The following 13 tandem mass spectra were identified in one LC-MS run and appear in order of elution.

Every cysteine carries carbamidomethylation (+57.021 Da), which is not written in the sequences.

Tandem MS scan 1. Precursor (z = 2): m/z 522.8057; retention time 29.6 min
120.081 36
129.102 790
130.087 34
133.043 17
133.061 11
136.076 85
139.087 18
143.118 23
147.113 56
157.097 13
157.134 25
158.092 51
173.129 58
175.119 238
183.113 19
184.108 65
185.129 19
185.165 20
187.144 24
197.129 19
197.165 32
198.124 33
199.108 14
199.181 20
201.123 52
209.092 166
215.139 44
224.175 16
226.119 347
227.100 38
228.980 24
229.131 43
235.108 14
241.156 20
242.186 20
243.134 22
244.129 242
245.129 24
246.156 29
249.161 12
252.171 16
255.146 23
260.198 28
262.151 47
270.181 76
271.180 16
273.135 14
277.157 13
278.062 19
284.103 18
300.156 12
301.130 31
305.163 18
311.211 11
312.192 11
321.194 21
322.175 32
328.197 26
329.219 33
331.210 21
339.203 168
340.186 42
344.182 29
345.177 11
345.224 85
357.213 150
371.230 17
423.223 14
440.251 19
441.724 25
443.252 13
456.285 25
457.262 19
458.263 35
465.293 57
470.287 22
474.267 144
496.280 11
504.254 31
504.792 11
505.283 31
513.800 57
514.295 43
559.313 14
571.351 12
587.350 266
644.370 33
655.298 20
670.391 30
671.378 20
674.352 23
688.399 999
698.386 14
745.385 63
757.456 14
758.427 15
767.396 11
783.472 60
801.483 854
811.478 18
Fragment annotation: {"175.119": "y1 +R", "246.156": "y2 +A", "345.224": "y3 +V", "474.267": "y4 +E", "587.350": "y5 +L", "688.399": "y6 +T", "801.483": "y7 +L", "465.293": "y8^2 +K", "244.129": "b2 +DK", "357.213": "b3 +L", "458.263": "b4 +T", "158.092": "y1-NH3", "229.131": "y2-NH3", "328.197": "y3-NH3", "670.391": "y6-H2O", "671.378": "y6-NH3", "783.472": "y7-H2O", "456.285": "y8-H2O^2", "226.119": "b2-H2O", "227.100": "b2-NH3", "339.203": "b3-H2O", "340.186": "b3-NH3", "440.251": "b4-H2O", "329.219": "a3", "513.800": "prec-H2O^2", "514.295": "prec-NH3^2", "187.144": "internal-LT-CO", "197.129": "internal-LT-H2O", "215.139": "internal-LT", "242.186": "internal-KL", "243.134": "internal-LE", "300.156": "internal-EVA", "344.182": "internal-TLE", "443.252": "internal-TLEV"}
First choice: DKLTLEVAR
Posterior probability: 0.99
Molecular formula: C45H81N13O15
Order taken from the database: none

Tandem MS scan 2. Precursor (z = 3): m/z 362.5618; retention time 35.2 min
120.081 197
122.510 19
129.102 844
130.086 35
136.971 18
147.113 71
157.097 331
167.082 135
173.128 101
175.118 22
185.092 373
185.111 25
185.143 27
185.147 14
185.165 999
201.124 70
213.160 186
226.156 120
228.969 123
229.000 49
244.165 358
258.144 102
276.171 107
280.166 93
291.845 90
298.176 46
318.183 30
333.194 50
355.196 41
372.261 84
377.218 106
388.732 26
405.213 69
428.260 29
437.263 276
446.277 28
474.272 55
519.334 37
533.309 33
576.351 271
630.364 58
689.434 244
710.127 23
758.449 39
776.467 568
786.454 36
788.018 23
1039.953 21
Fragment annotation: {"147.113": "y1 +K", "244.165": "y2 +P", "372.261": "y3 +K", "519.334": "y4 +F", "576.351": "y5 +G", "689.434": "y6 +L", "776.467": "y7 +S", "437.263": "y8^2 +P", "291.845": "y8^3", "213.160": "b2 +VL", "129.102": "y1-H2O", "130.086": "y1-NH3", "226.156": "y2-H2O", "280.166": "y5-NH3^2", "758.449": "y7-H2O", "428.260": "y8-H2O^2", "185.165": "a2", "157.097": "internal-PS-CO", "167.082": "internal-PS-H2O", "173.128": "internal-SL-CO", "185.092": "internal-PS", "201.124": "internal-SL", "258.144": "internal-SLG", "276.171": "internal-FK", "298.176": "internal-LPS", "318.183": "internal-LGF", "333.194": "internal-GFK", "355.196": "internal-PSLG", "405.213": "internal-SLGF", "446.277": "internal-LGFK", "630.364": "internal-PSLGFK", "120.081": "Imm-F"}
First choice: VLPSLGFKPK
Posterior probability: 0.99
Molecular formula: C53H88N12O12
Order taken from the database: V1-L2

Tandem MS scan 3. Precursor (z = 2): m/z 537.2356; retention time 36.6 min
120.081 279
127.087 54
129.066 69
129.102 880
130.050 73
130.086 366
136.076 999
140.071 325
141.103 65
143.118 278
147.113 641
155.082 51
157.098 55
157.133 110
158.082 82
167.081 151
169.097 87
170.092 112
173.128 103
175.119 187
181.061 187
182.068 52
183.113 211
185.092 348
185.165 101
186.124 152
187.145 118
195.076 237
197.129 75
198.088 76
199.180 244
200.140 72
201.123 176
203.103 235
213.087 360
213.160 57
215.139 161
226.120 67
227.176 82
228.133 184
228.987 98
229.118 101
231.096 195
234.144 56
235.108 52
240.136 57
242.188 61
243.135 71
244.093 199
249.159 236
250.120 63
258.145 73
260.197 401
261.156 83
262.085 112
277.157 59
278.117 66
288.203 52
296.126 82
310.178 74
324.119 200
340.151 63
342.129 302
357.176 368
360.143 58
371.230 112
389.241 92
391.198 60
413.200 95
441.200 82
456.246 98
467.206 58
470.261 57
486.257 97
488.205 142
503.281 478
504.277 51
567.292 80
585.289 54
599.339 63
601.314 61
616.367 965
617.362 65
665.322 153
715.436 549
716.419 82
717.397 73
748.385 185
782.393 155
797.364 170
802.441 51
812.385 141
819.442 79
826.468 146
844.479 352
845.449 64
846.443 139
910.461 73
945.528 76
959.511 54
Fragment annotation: {"147.113": "y1 +K", "260.197": "y2 +L", "665.322": "y5 +EEM[Oxidation]", "812.385": "y6 +F", "262.085": "b2 +NM[Oxidation]", "129.102": "y1-H2O", "130.086": "y1-NH3", "242.188": "y2-H2O", "748.385": "y6-CH4SO", "198.088": "b2-CH4SO", "120.081": "Imm-F"}
First choice: NM[Oxidation]FEEM[Oxidation]LK
Posterior probability: 0.90
Molecular formula: C45H72N10O16S2
Order taken from the database: N1-M2, E4-M6

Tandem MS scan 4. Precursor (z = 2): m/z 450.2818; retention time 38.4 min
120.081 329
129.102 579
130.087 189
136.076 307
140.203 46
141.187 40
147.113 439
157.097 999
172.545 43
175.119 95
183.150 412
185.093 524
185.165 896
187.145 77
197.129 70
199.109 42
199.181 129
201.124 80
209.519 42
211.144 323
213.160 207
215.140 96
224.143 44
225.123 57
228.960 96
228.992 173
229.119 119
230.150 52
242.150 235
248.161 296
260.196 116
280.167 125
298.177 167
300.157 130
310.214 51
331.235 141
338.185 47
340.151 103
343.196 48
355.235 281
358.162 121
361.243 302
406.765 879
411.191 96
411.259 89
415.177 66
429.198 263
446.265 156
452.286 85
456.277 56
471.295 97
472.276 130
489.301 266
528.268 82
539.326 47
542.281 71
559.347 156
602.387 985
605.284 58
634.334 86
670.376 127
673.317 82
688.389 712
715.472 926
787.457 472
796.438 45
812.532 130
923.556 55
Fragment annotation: {"147.113": "y1 +K", "248.161": "y2 +T", "361.243": "y3 +L", "489.301": "y4 +Q", "602.387": "y5 +L", "715.472": "y6 +L", "812.532": "y7 +P", "406.765": "y7^2", "185.093": "b2 +SP", "298.177": "b3 +L", "411.259": "b4 +L", "539.326": "b5 +Q", "129.102": "y1-H2O", "130.087": "y1-NH3", "230.150": "y2-H2O", "471.295": "y4-H2O", "472.276": "y4-NH3", "280.167": "b3-H2O", "157.097": "a2", "183.150": "internal-PL-CO", "187.145": "internal-LT-CO", "197.129": "internal-LT-H2O", "211.144": "internal-PL", "215.140": "internal-LT", "242.150": "internal-LQ", "343.196": "internal-QLT", "355.235": "internal-LLQ", "452.286": "internal-PLLQ"}
First choice: SPLLQLTK
Posterior probability: 0.99
Molecular formula: C41H74N10O12
Order taken from the database: none

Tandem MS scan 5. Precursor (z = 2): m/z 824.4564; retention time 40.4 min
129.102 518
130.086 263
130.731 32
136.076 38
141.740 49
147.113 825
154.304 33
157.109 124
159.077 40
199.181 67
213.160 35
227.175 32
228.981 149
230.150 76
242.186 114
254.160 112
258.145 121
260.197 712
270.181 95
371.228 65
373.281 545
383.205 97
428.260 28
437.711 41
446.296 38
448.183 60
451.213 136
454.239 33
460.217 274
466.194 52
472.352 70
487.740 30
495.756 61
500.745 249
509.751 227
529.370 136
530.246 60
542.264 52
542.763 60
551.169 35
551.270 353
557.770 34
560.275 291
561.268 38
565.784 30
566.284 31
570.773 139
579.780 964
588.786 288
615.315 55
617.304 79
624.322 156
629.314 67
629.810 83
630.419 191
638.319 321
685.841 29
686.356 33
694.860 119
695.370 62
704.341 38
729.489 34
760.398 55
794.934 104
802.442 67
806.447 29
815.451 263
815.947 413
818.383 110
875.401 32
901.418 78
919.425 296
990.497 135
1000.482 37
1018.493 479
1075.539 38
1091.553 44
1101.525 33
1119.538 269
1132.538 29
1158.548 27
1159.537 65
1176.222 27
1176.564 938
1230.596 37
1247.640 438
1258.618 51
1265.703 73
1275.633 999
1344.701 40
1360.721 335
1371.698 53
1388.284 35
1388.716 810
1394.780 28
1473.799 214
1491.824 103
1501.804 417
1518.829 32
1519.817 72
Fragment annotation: {"147.113": "y1 +K", "260.197": "y2 +L", "373.281": "y3 +L", "472.352": "y4 +V", "529.370": "y5 +G", "630.419": "y6 +T", "729.489": "y7 +V", "1265.703": "y12", "1491.824": "y14 +PE", "254.160": "b2 +RP", "383.205": "b3 +E", "454.239": "b4 +A", "617.304": "b5 +Y", "704.341": "b6 +S", "818.383": "b7 +N", "919.425": "b8 +T", "460.217": "b8^2", "1018.493": "b9 +V", "509.751": "b9^2", "1119.538": "b10 +T", "560.275": "b10^2", "1176.564": "b11 +G", "588.786": "b11^2", "1275.633": "b12 +V", "638.319": "b12^2", "1388.716": "b13 +L", "694.860": "b13^2", "1501.804": "b14 +L", "129.102": "y1-H2O", "130.086": "y1-NH3", "242.186": "y2-H2O", "1473.799": "y14-H2O", "901.418": "b8-H2O", "451.213": "b8-H2O^2", "1000.482": "b9-H2O", "500.745": "b9-H2O^2", "1101.525": "b10-H2O", "551.270": "b10-H2O^2", "1158.548": "b11-H2O", "1159.537": "b11-NH3", "579.780": "b11-H2O^2", "1258.618": "b12-NH3", "629.314": "b12-H2O^2", "629.810": "b12-NH3^2", "1371.698": "b13-NH3", "686.356": "b13-NH3^2", "990.497": "a9", "1091.553": "a10", "1247.640": "a12", "1360.721": "a13", "815.451": "prec-H2O^2", "815.947": "prec-NH3^2", "159.077": "internal-TG", "199.181": "internal-LL-CO", "213.160": "internal-VL", "227.175": "internal-LL", "258.145": "internal-VTG", "270.181": "internal-GVL", "371.228": "internal-TGVL", "466.194": "internal-YSNT", "136.076": "Imm-Y"}
First choice: RPEAYSNTVTGVLLK
Posterior probability: 0.99
Molecular formula: C73H122N20O23
Order taken from the database: none

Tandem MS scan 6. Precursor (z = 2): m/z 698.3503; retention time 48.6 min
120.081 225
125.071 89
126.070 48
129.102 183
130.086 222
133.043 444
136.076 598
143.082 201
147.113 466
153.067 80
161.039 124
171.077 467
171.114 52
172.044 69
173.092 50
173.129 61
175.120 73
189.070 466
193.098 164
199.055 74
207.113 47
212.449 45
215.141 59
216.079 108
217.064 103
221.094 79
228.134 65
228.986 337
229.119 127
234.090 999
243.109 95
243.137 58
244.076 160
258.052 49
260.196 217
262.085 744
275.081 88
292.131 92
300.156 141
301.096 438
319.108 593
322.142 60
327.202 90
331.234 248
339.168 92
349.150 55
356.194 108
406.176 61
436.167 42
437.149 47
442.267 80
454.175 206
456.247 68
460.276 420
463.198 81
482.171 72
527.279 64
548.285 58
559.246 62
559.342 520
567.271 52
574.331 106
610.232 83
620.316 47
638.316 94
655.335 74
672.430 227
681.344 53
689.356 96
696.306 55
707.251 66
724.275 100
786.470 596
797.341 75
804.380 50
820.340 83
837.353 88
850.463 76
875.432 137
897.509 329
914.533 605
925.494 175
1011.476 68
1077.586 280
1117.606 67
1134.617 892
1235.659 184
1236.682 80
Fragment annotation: {"147.113": "y1 +K", "260.196": "y2 +I", "331.234": "y3 +A", "460.276": "y4 +E", "559.342": "y5 +V", "672.430": "y6 +I", "786.470": "y7 +N", "914.533": "y8 +Q", "1077.586": "y9 +Y", "1134.617": "y10 +G", "1235.659": "y11 +T", "262.085": "b2 +CT", "319.108": "b3 +G", "482.171": "b4 +Y", "610.232": "b5 +Q", "724.275": "b6 +N", "837.353": "b7 +I", "129.102": "y1-H2O", "130.086": "y1-NH3", "442.267": "y4-H2O", "897.509": "y8-NH3", "1117.606": "y10-NH3", "244.076": "b2-H2O", "301.096": "b3-H2O", "707.251": "b6-NH3", "820.340": "b7-NH3", "133.043": "a1", "234.090": "a2", "454.175": "a4", "689.356": "prec-H2O^2", "193.098": "internal-GY-CO", "221.094": "internal-GY", "228.134": "internal-NI", "229.119": "internal-VE", "243.109": "internal-QN", "292.131": "internal-YQ", "300.156": "internal-VEA", "322.142": "internal-TGY", "327.202": "internal-NIV", "349.150": "internal-GYQ", "356.194": "internal-QNI", "456.247": "internal-NIVE", "136.076": "Imm-Y"}
First choice: CTGYQNIVEAIK
Posterior probability: 0.99
Molecular formula: C60H98N16O20S
Order taken from the database: none

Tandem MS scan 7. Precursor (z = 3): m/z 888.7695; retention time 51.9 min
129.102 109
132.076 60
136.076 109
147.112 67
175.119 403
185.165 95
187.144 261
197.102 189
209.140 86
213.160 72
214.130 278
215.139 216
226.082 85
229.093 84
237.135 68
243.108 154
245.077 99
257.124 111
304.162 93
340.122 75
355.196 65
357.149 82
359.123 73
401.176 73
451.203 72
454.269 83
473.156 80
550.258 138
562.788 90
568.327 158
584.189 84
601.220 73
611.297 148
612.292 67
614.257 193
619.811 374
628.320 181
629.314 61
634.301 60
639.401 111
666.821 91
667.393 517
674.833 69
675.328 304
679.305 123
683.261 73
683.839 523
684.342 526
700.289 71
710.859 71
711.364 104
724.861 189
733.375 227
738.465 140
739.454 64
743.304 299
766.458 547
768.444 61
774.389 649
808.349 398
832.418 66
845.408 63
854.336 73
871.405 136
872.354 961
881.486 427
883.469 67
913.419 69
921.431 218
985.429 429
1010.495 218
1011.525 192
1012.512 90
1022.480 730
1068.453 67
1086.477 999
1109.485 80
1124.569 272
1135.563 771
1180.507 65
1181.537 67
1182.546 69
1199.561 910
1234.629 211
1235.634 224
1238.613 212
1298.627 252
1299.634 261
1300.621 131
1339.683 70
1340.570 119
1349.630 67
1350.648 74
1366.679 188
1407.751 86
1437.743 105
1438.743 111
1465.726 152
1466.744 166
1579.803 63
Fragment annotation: {"175.119": "y1 +R", "304.162": "y2 +E", "451.203": "y3 +M[Oxidation]", "614.257": "y4 +Y", "743.304": "y5 +E", "872.354": "y6 +E", "985.429": "y7 +I", "1086.477": "y8 +T", "1199.561": "y9 +I", "1298.627": "y10 +V", "214.130": "b2 +GR", "568.327": "b6", "667.393": "b7 +V", "766.458": "b8 +V", "881.486": "b9 +D", "1124.569": "b11 +EN", "562.788": "b11^2", "1238.613": "b12 +N", "619.811": "b12^2", "1366.679": "b13 +Q", "683.839": "b13^2", "733.375": "b14^2 +V", "679.305": "y5-CH4SO", "808.349": "y6-CH4SO", "854.336": "y6-H2O", "921.431": "y7-CH4SO", "1022.480": "y8-CH4SO", "1135.563": "y9-CH4SO", "1182.546": "y9-NH3", "1234.629": "y10-CH4SO", "197.102": "b2-NH3", "611.297": "b12-NH3^2", "674.833": "b13-H2O^2", "675.328": "b13-NH3^2", "724.861": "b14-NH3^2", "738.465": "a8", "185.165": "internal-LV-CO", "187.144": "internal-IT-CO", "213.160": "internal-LV", "215.139": "internal-IT", "229.093": "internal-NN", "243.108": "internal-NQ", "245.077": "internal-DE", "355.196": "internal-PGSL", "357.149": "internal-NNQ", "359.123": "internal-DEN", "454.269": "internal-PGSLV", "136.076": "Imm-Y", "684.342": "b13^2+i", "1235.634": "y10-CH4SO+i", "1299.634": "y10+i"}
First choice: GRPGSLVVDENNQVITIEEYM[Oxidation]ER
Posterior probability: 0.99
Molecular formula: C112H182N32O41S
Order taken from the database: G1-R2, P3-L6, E10-N11

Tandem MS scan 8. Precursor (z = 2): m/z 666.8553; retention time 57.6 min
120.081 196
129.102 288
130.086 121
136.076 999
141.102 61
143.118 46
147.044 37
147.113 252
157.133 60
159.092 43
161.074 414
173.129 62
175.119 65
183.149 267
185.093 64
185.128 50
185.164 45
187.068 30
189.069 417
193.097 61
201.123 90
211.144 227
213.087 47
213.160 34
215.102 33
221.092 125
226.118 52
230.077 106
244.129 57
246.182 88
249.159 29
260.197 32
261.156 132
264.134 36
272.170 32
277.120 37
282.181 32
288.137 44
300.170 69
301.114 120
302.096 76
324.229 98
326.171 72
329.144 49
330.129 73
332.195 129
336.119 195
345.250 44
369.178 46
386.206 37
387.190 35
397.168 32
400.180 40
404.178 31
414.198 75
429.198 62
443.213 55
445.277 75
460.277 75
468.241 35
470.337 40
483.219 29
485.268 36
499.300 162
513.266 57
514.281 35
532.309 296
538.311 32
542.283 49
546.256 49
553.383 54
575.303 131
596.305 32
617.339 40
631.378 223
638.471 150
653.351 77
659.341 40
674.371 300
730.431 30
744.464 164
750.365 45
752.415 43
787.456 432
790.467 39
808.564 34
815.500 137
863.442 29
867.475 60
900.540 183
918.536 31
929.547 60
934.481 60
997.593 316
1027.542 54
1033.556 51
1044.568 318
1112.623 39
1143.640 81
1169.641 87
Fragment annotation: {"147.113": "y1 +K", "246.182": "y2 +V", "345.250": "y3 +V", "460.277": "y4 +D", "575.303": "y5 +D", "674.371": "y6 +V", "787.456": "y7 +L", "900.540": "y8 +I", "997.593": "y9 +P", "499.300": "y9^2", "1112.623": "y10 +D", "1169.641": "y11 +G", "221.092": "b2 +YG", "336.119": "b3 +D", "546.256": "b5 +PI", "659.341": "b6 +L", "129.102": "y1-H2O", "130.086": "y1-NH3", "193.097": "a2", "324.229": "internal-PIL", "326.171": "internal-DPI", "330.129": "internal-VDD", "429.198": "internal-VDDV", "443.213": "internal-LVDD", "653.351": "internal-PILVDD", "136.076": "Imm-Y"}
First choice: YGDPILVDDVVK
Posterior probability: 0.99
Molecular formula: C61H97N13O20
Order taken from the database: none

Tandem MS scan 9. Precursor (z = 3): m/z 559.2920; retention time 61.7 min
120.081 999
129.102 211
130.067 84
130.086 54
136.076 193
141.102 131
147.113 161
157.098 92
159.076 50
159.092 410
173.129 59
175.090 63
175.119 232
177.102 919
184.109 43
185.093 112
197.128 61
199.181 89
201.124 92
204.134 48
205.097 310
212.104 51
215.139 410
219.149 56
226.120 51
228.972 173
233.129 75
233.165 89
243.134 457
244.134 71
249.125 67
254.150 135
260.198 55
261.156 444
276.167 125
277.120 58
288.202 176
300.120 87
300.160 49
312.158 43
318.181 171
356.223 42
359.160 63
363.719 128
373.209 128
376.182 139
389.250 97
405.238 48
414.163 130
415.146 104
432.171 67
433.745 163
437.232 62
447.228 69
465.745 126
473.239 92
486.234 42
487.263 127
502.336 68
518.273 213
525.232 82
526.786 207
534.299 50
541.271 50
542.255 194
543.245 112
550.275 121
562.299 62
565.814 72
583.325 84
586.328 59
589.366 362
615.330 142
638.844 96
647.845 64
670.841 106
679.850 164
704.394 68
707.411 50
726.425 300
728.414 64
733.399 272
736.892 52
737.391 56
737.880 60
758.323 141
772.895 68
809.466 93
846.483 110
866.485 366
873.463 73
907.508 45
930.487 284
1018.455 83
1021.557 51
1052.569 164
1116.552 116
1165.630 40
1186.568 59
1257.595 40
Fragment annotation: {"175.119": "y1 +R", "276.167": "y2 +T", "389.250": "y3 +L", "502.336": "y4 +L", "589.366": "y5 +S", "726.425": "y6 +H", "363.719": "y6^2", "873.463": "y7 +M[Oxidation]", "437.232": "y7^2", "930.487": "y8 +G", "465.745": "y8^2", "1116.552": "y9 +W", "615.330": "y10^2 +I", "679.850": "y11^2 +E", "205.097": "b2 +GF", "318.181": "b3 +I", "447.228": "b4 +E", "809.466": "y7-CH4SO", "405.238": "y7-CH4SO^2", "866.485": "y8-CH4SO", "433.745": "y8-CH4SO^2", "1052.569": "y9-CH4SO", "550.275": "y9-NH3^2", "583.325": "y10-CH4SO^2", "647.845": "y11-CH4SO^2", "670.841": "y11-H2O^2", "177.102": "a2", "486.234": "internal-EIWG", "120.081": "Imm-F", "159.092": "Imm-W"}
First choice: GFIEIWGM[Oxidation]HSLLTR
Posterior probability: 0.99
Molecular formula: C77H118N20O20S
Order taken from the database: G1-F2

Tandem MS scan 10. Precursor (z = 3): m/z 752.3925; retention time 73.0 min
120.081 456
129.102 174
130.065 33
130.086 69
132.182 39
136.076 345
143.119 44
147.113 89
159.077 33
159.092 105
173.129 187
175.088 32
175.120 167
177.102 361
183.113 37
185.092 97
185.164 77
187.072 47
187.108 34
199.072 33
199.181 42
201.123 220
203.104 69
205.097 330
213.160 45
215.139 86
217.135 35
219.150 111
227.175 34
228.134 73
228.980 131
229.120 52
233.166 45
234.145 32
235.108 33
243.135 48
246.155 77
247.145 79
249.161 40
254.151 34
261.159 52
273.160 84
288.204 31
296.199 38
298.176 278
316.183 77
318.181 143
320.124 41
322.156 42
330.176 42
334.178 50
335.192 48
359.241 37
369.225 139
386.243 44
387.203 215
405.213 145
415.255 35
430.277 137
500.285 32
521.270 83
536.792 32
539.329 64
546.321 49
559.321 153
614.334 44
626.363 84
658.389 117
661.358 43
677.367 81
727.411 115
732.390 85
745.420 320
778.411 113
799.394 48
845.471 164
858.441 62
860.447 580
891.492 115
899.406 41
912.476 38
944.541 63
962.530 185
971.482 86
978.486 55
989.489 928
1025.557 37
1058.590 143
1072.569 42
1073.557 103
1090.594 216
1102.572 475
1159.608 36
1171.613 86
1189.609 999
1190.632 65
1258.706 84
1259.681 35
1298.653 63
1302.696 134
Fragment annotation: {"175.120": "y1 +R", "369.225": "y3 +PP", "539.329": "y5 +GI", "626.363": "y6 +S", "727.411": "y7 +T", "159.077": "b2 +AS", "799.394": "b7", "912.476": "b8 +I", "1025.557": "b9 +L", "1298.653": "b12 +ASD", "120.081": "Imm-F", "159.092": "Imm-W"}
First choice: ASWFAVHILASDVMTSGIPPR
Posterior probability: 0.90
Molecular formula: C103H159N27O28S
Order taken from the database: A1-S2, W3-H7, A10-D12, V13-M14, G17-I18
Probable co-eluting peptide: TTLVQALTGVWTSK (2+, m/z 752.92): y1 147.113, b2 203.104, y2 234.145, y3 335.192, b4 415.255, y4 521.270, y6 677.367, y7 778.411, y8 891.492, y9 962.530, y10 1090.594

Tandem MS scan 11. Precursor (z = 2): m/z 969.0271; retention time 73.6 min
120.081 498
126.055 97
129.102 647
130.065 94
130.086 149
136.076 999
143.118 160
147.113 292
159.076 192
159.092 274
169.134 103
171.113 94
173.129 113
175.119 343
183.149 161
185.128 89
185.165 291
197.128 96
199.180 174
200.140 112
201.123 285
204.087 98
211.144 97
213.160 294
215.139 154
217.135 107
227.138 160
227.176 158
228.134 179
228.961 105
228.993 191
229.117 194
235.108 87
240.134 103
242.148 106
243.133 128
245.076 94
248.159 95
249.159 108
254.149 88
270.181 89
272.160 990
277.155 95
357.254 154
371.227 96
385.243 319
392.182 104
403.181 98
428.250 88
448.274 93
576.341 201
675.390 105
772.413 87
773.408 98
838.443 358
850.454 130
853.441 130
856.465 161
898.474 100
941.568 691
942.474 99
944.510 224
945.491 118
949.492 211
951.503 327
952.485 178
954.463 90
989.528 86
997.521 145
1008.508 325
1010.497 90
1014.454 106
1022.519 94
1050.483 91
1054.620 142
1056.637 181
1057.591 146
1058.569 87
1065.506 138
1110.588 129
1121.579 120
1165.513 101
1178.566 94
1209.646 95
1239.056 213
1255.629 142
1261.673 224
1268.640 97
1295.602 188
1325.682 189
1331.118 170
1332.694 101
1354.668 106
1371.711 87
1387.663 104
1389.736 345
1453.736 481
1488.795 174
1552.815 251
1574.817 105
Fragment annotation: {"147.113": "y1 +K", "248.159": "y2 +T", "448.274": "y4 +SL", "576.341": "y6 +GA", "675.390": "y7 +V", "1008.508": "y10 +GM[Oxidation]E", "1121.579": "y11 +I", "1268.640": "y12 +F", "1325.682": "y13 +G", "1453.736": "y15 +GA", "1552.815": "y16 +V", "159.076": "b2 +SA", "272.160": "b3 +L", "385.243": "b4 +I", "129.102": "y1-H2O", "130.086": "y1-NH3", "1057.591": "y11-CH4SO", "1261.673": "y13-CH4SO", "1389.736": "y15-CH4SO", "1488.795": "y16-CH4SO", "254.149": "b3-H2O", "228.134": "internal-VGA", "270.181": "internal-IVG", "120.081": "Imm-F"}
First choice: SALIVGAGFIGM[Oxidation]EVGASLTK
Posterior probability: 0.99
Molecular formula: C86H145N21O27S
Order taken from the database: S1-A2, G6-A7, G11-E13, G15-A16, S17-L18

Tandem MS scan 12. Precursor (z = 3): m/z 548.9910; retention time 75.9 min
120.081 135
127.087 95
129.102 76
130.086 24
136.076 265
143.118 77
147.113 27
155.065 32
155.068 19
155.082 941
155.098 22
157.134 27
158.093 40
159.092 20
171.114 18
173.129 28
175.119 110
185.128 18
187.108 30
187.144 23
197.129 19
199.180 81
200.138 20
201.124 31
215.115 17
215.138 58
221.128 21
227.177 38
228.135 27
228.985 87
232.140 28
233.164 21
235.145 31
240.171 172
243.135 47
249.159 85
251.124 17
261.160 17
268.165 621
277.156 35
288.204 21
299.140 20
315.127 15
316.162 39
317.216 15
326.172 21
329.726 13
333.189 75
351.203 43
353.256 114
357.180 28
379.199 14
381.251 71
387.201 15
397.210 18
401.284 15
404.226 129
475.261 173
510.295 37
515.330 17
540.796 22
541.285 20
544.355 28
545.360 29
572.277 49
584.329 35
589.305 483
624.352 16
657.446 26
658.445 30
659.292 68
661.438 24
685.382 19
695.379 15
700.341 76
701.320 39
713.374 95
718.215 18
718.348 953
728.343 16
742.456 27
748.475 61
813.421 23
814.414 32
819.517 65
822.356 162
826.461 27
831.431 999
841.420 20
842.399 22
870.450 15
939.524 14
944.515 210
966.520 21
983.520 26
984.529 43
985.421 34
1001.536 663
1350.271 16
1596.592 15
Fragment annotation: {"175.119": "y1 +R", "288.204": "y2 +I", "401.284": "y3 +L", "661.438": "y5 +LF", "748.475": "y6 +S", "819.517": "y7 +A", "584.329": "b4", "713.374": "b5 +E", "826.461": "b6 +I", "984.529": "b8 +AS", "158.093": "y1-NH3", "127.087": "b2-NH3^2", "966.520": "b8-H2O", "540.796": "b9-NH3^2", "685.382": "a5", "120.081": "Imm-F", "159.092": "Imm-W"}
First choice: RLWQEIASLFLIR
Posterior probability: 0.90
Molecular formula: C78H125N21O18
Order taken from the database: R1-Q4, L9-F10

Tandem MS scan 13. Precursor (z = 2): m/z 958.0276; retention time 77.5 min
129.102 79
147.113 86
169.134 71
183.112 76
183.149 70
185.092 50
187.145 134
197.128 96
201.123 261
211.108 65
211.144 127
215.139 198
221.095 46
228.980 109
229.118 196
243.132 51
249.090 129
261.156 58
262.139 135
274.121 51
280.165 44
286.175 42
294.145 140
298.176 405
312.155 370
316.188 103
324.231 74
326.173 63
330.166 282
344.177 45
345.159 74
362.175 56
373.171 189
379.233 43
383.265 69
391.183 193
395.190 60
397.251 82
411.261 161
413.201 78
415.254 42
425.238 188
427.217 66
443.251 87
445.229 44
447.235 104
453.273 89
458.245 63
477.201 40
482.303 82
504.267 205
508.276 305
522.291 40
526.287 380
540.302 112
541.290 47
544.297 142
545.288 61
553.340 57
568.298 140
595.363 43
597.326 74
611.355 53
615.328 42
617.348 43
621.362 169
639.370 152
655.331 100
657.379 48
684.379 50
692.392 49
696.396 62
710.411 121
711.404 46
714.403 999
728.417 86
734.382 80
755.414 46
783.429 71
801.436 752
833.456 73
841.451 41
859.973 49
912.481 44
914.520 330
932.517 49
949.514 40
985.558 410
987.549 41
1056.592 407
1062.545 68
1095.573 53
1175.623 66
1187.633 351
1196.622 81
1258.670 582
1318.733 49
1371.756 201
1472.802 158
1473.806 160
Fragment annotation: {"147.113": "y1 +K", "262.139": "y2 +D", "391.183": "y3 +E", "504.267": "y4 +I", "617.348": "y5 +L", "714.403": "y6 +P", "801.436": "y7 +S", "914.520": "y8 +I", "985.558": "y9 +A", "1056.592": "y10 +A", "1187.633": "y11 +M", "1258.670": "y12 +A", "1371.756": "y13 +I", "1472.802": "y14 +T", "229.118": "b2 +EV", "330.166": "b3 +T", "443.251": "b4 +L", "544.297": "b5 +T", "657.379": "b6 +I", "728.417": "b7 +A", "129.102": "y1-H2O", "373.171": "y3-H2O", "696.396": "y6-H2O", "783.429": "y7-H2O", "211.108": "b2-H2O", "312.155": "b3-H2O", "425.238": "b4-H2O", "526.287": "b5-H2O", "639.370": "b6-H2O", "710.411": "b7-H2O", "841.451": "b8-H2O", "912.481": "b9-H2O", "201.123": "a2", "415.254": "a4", "949.514": "prec-NH3^2", "183.149": "internal-PL-CO", "185.092": "internal-SP", "187.145": "internal-TL-CO", "197.128": "internal-TL-H2O", "211.144": "internal-PL", "215.139": "internal-TL", "243.132": "internal-IE", "274.121": "internal-AMA", "280.165": "internal-ISP-H2O", "286.175": "internal-TIA", "298.176": "internal-ISP", "316.188": "internal-TLT", "324.231": "internal-PLI", "345.159": "internal-AMAA", "411.261": "internal-ISPL", "453.273": "internal-PLIE", "568.298": "internal-PLIED", "1473.806": "y14+i"}
First choice: EVTLTIAMAAISPLIEDK
Posterior probability: 0.99
Molecular formula: C85H147N19O28S
Order taken from the database: E1-V2

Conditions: Sample conditions: organism: Metallosphaera javensis and Candidatus Micrarchaeota ARM-1; material: whole cells; treatment: co-culture with symbiont ARM-1. The sample was digested using trypsin. Which instrument and fragmentation? Orbitrap Exploris 480 and HCD.